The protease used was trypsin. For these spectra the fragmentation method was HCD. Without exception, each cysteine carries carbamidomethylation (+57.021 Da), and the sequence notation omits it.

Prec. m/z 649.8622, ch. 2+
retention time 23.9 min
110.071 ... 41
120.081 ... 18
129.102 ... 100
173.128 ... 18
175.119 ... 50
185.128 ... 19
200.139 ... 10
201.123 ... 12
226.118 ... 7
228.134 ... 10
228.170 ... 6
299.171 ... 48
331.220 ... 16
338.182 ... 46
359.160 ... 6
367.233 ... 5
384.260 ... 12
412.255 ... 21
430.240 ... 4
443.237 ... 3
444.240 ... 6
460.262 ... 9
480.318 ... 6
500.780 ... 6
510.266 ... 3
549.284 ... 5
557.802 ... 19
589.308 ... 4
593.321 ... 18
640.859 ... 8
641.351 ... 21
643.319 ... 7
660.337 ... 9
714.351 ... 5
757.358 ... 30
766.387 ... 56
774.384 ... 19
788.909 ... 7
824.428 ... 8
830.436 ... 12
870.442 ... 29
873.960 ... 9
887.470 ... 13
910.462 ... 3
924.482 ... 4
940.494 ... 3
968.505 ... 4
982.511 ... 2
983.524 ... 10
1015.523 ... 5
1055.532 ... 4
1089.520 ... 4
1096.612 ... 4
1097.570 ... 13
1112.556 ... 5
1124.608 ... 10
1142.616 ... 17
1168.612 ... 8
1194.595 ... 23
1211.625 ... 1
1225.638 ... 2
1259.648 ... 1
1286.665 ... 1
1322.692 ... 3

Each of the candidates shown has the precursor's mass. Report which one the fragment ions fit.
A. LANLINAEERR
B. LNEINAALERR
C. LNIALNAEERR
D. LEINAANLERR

Final answer: A, LANLINAEERR.

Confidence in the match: 99%
Marked peaks:
175.119 → y1+
185.128 → b2+
200.139 → internal NL-CO
228.134 → internal NL
299.171 → b3+
331.220 → y2+
384.260 → a4+
412.255 → b4+
443.237 → y3-NH3+
444.240 → y7++
460.262 → y3+
500.780 → y8++
549.284 → y9-NH3++
557.802 → y9++
589.308 → y4+
593.321 → y10++
640.859 → precursor-H2O++
641.351 → precursor-NH3++
643.319 → y5-NH3+
660.337 → y5+
757.358 → y6-NH3+
774.384 → y6+
870.442 → y7-NH3+
887.470 → y7+
968.505 → b9+
983.524 → y8-NH3+
1096.612 → a10+
1097.570 → y9-NH3+
1124.608 → b10+
1168.612 → y10-NH3+